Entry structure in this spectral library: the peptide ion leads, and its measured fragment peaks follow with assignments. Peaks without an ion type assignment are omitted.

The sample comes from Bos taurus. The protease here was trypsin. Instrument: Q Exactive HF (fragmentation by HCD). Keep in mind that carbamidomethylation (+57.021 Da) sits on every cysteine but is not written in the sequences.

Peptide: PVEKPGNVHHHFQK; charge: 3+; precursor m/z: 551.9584
110.071 348 imm(H)
129.102 473 y1-18
147.112 180 y1
169.133 999 a2
197.128 365 b2
257.164 133 y2-18
258.147 187 y2-17
269.124 61 int. PGN
275.128 59 int. HH
275.172 146 y2
276.133 64 int. FQ
285.136 59 int. HF
326.169 122 b3
422.240 142 y3
505.251 114 int. PGNVH
534.286 65 b5-17
546.276 84 prec-17(3+)
559.300 233 y4
592.295 216 y10-17(2+)
600.803 632 y10(2+)
616.823 141 b11(2+)
642.311 159 int. PGNVHH
664.852 210 y11(2+)
696.359 224 y5
720.363 106 y12-18(2+)
720.868 161 y12-17(2+)
729.376 169 y12(2+)
778.909 139 y13(2+)
833.416 126 y6
1183.571 82 y10-17
1200.605 282 y10
Chance of being right: 0.99

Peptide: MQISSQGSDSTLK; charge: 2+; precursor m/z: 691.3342
129.103 206 y1-18
130.085 76 y1-17
147.113 253 y1
173.127 67 int. IS-28
201.124 85 int. IS
243.080 134 b2-17
260.106 999 b2
260.197 70 y2
448.274 200 y4
563.296 60 y5
616.800 78 y12-18(2+)
650.336 69 y6
707.355 232 y7
818.387 105 y8-17
922.447 274 y9
991.459 70 y10-18
1009.471 715 y10
1122.559 528 y11
Chance of being right: 0.99